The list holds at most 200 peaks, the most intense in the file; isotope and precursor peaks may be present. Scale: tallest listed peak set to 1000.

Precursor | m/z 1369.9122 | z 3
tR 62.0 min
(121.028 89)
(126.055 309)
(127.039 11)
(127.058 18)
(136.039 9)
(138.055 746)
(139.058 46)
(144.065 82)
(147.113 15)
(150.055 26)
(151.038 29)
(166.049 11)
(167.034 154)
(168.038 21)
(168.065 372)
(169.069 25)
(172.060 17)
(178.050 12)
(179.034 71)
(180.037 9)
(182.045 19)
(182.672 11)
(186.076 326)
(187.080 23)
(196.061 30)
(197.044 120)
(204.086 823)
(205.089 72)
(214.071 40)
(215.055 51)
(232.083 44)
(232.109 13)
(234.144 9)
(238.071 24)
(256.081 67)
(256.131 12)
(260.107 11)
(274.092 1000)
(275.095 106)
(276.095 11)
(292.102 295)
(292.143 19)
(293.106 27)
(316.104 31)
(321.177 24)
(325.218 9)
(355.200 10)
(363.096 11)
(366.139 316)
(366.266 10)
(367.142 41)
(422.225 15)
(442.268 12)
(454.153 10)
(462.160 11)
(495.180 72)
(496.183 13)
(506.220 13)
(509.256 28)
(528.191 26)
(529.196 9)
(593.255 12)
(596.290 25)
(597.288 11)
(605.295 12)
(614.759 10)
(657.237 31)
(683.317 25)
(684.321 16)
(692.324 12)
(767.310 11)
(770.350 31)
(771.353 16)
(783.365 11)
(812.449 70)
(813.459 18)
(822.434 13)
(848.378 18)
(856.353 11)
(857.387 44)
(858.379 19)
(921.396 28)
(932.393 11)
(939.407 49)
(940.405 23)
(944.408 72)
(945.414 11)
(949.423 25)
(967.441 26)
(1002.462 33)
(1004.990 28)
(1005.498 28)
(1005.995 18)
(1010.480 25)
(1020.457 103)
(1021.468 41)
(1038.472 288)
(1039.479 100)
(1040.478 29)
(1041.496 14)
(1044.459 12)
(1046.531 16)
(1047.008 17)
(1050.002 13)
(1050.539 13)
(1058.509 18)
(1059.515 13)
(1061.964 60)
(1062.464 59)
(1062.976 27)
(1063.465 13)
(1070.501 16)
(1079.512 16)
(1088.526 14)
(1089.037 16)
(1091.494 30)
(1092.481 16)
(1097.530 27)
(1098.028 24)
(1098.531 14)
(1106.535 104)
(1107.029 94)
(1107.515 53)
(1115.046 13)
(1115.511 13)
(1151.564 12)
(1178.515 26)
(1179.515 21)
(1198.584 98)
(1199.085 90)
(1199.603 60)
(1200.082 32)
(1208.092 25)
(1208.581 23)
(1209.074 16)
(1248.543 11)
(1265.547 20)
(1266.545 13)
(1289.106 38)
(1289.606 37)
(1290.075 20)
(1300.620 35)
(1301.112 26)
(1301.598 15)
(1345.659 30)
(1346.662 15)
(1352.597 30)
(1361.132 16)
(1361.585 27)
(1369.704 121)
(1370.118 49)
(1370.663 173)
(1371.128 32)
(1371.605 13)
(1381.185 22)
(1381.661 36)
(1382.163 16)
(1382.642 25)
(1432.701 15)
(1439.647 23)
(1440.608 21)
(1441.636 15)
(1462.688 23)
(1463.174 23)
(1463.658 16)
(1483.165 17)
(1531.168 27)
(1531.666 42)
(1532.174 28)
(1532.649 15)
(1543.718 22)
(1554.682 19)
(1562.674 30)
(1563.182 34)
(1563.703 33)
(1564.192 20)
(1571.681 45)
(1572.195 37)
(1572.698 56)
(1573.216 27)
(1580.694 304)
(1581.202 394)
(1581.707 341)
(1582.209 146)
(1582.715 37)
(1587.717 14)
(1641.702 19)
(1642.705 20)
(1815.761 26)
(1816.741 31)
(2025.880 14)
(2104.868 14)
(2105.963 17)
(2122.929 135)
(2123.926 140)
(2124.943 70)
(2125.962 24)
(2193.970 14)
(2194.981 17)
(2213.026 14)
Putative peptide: VPGTSYSSSTAPPLSSSDSSSSFSSSSSSTSSK and O-linked sugar of composition HexNAc1Hex1NeuAc2 (+947.323 Da), position not fixed by the fragments
Certainty: probable, 90%
Not ruled out: none in contention
Precursor neutral mass: 4106.715 Da
Peaks accounted for:
  138.055 ox HexNAc fragment
  139.058 ox HexNAc fragment iso1
  144.065 ox HexNAc fragment
  147.113 y1
  168.065 ox HexNAc-2H2O
  169.069 ox HexNAc-2H2O iso1
  186.076 ox HexNAc-H2O
  187.080 ox HexNAc-H2O iso1
  204.086 ox HexNAc
  205.089 ox HexNAc iso1
  256.131 PGT internal
  274.092 ox NeuAc-H2O
  275.095 ox NeuAc-H2O iso1
  276.095 ox NeuAc-H2O iso2
  292.102 ox NeuAc
  293.106 ox NeuAc iso1
  321.177 y3
  366.139 ox HexHexNAc
  367.142 ox HexHexNAc iso1
  422.225 y4
  509.256 y5
  593.255 PGTSYS internal
  596.290 y6
  597.288 y6 iso1
  657.237 ox HexHexNAcNeuAc
  683.317 y7
  684.321 y7 iso1
  770.350 y8
  771.353 y8 iso1
  848.378 b9-H2O
  857.387 y9
  944.408 y10
  945.414 y10 iso1
  949.423 b10-H2O
  967.441 b10
  1010.480 a11
  1020.457 b11-H2O
  1021.468 b11-H2O iso1
  1038.472 b11
  1039.479 b11 iso1
  1040.478 b11 iso2
  1061.964 y22++
  1062.464 y22++ iso1
  1091.494 y11
  1178.515 y12
  1179.515 y12 iso1
  1265.547 y13
  1266.545 y13 iso1
  1345.659 b14
  1346.662 b14 iso1
  1352.597 y14
  1432.701 b15
  1531.168 y32++
  1531.666 y32++ iso1
  1532.174 y32++ iso2
  1580.694 Y0++
  1581.202 Y0++ iso1
  1581.707 Y0++ iso2
  1582.209 Y0++ iso3
  1641.702 y17
  1642.705 y17 iso1
  1815.761 y19
  2122.929 y22
  2123.926 y22 iso1
  2124.943 y22 iso2
  2125.962 y22 iso3

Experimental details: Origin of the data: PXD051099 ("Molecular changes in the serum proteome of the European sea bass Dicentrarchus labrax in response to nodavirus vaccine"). The sample was sourced from Dicentrarchus labrax. Serum proteins run briefly into SDS-PAGE, excised as a single band, trypsin digested; peptides separated by reverse-phase nanoLC (Vanquish Neo) and analysed label-free on an Orbitrap Exploris 480. Protein cleavage by trypsin. The data come from Orbitrap Exploris 480.